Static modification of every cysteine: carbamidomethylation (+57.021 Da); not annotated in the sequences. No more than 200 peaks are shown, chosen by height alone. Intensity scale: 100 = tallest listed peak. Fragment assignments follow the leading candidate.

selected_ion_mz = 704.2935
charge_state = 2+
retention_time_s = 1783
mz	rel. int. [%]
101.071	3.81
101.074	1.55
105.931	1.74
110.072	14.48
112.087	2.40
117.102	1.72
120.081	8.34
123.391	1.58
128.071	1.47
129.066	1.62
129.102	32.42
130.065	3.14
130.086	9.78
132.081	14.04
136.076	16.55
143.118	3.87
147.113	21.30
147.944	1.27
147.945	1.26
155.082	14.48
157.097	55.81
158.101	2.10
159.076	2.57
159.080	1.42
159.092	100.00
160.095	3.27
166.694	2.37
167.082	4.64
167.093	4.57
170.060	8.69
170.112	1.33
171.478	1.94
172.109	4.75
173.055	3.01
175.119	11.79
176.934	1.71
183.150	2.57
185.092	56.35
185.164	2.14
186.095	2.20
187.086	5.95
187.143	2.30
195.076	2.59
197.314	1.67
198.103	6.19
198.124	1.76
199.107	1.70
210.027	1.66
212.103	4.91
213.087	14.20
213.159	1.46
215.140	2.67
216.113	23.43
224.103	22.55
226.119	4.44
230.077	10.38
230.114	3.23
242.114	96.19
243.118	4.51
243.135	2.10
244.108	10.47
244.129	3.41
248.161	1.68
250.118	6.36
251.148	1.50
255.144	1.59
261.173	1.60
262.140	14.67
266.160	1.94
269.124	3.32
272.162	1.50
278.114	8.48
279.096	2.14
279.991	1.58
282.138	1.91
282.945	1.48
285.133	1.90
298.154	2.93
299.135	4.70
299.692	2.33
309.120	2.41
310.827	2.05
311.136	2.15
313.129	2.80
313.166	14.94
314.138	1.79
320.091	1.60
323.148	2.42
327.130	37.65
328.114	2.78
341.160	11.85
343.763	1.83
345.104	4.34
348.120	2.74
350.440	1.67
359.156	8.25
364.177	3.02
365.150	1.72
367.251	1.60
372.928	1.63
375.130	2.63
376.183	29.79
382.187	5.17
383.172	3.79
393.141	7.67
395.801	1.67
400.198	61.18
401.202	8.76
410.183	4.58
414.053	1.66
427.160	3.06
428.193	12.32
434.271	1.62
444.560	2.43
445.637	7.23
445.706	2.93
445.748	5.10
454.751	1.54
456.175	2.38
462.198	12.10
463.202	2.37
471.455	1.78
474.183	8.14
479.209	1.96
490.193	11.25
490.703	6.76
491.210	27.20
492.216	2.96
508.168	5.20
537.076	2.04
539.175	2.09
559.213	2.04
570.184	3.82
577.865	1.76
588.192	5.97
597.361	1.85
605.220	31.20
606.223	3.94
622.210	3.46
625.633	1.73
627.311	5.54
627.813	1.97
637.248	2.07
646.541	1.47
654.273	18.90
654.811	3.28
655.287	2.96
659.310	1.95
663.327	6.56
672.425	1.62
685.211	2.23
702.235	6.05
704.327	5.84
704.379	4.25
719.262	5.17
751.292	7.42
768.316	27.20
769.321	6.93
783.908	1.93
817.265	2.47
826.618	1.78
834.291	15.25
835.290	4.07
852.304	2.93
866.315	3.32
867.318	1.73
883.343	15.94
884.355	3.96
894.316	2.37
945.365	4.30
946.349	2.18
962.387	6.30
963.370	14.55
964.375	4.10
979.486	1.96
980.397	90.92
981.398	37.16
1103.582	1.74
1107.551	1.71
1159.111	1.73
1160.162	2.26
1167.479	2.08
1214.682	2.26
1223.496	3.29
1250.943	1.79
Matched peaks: 147.113 [y1 +K], 262.140 [y2 +D], 376.183 [y3 +N], 491.210 [y4 +D], 654.273 [y5 +Y], 768.316 [y6 +N], 883.343 [y7 +D], 980.397 [y8 +P], 490.703 [y8^2], 1223.496 [y10 +GW], 185.092 [b2 +SP], 242.114 [b3 +G], 428.193 [b4 +W], 129.102 [y1-18], 130.086 [y1-17], 244.129 [y2-18], 359.156 [y3-17], 474.183 [y4-17], 637.248 [y5-17], 751.292 [y6-17], 866.315 [y7-17], 962.387 [y8-18], 963.370 [y8-17], 167.082 [b2-18], 224.103 [b3-18], 410.183 [b4-18], 157.097 [a2], 400.198 [a4], 155.082 [int. PG], 213.087 [int. PD], 216.113 [int. GW-28], 230.077 [int. DN], 244.108 [int. GW], 250.118 [int. NY-28], 278.114 [int. NY], 279.096 [int. YD], 327.130 [int. PDN], 341.160 [int. PGW], 345.104 [int. DND], 393.141 [int. DNY], 490.193 [int. PDNY], 508.168 [int. DNYD], 605.220 [int. PDNYD], 719.262 [int. PDNYDN], 136.076 [immonium Y], 159.092 [immonium W], 158.101 [a2 M+1], 160.095 [immonium W M+1], 186.095 [b2 M+1], 243.118 [b3 M+1], 401.202 [a4 M+1], 492.216 [y4 M+1], 606.223 [int. PDNYD M+1], 769.321 [y6 M+1], 867.318 [y7-17 M+1], 964.375 [y8-17 M+1], 981.398 [y8 M+1]
Best candidate: SPGWPDNYDNDK [0.99]
Elemental formula: C61H82N16O23; Calculated mass: 1406.5739 Da; Cleavages seen: 10 of 11; Organism: Homo sapiens

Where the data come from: The material is from Homo sapiens. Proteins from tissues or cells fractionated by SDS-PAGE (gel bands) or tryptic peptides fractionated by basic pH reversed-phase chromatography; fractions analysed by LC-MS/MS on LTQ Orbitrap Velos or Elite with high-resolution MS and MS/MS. Experimental condition: clinical group: histologically normal; time: adult; material: kidney; extract: SDS-PAGE gel protein fractionation; method: gel fractionation, LTQ Orbitrap Velos; fraction: 28. Proteins were digested with trypsin. The peptide ions were fragmented by HCD.